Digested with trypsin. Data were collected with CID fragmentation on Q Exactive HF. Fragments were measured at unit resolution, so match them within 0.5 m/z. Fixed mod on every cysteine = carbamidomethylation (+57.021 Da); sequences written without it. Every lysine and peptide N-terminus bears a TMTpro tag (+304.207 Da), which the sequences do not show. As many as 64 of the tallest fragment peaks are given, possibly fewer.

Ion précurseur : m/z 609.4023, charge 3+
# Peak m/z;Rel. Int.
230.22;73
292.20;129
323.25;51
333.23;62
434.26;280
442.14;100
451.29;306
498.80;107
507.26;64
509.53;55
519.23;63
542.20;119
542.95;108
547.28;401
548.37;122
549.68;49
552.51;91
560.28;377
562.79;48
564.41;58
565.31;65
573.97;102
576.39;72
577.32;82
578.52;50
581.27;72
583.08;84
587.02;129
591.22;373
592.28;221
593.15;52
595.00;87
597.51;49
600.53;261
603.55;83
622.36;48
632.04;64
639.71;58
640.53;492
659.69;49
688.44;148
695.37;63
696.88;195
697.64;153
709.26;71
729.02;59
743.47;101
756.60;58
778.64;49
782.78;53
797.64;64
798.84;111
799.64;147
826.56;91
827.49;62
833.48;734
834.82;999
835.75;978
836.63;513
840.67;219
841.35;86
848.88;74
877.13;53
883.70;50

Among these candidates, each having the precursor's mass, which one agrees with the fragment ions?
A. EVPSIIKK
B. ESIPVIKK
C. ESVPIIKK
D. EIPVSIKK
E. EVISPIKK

(D)
Compare the matched b and y ions: 7 for A, 8 for B, 8 for C, 12 for D and 9 for E.

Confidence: secure
Ions assigned: 434.26 b1 | 451.29 y1 | 498.80 y3^2 | 519.23 a2 | 542.20 y4^2 | 547.28 b2 | 548.37 b2 isotope | 583.08 y5-H2O^2 | 603.55 precursor-H2O^3 | 640.53 y6^2 | 696.88 y7^2 | 743.47 b4 | 883.70 y2